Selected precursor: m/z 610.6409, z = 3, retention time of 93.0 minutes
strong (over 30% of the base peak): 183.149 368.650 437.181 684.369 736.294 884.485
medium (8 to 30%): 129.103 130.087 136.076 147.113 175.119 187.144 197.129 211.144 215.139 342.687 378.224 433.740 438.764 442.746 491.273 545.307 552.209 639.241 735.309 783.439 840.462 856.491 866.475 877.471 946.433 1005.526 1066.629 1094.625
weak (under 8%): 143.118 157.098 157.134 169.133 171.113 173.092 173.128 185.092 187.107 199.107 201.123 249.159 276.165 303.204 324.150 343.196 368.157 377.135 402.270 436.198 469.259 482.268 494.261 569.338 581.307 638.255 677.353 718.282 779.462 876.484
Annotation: nothing assigned
Candidate peptides: no reliable match

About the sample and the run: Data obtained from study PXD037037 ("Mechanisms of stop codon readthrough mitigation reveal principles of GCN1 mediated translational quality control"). The study's record names Caenorhabditis elegans and Homo sapiens. Cleavage enzyme: trypsin. The fragmentation method was HCD, and the measurements were made on Q Exactive HF.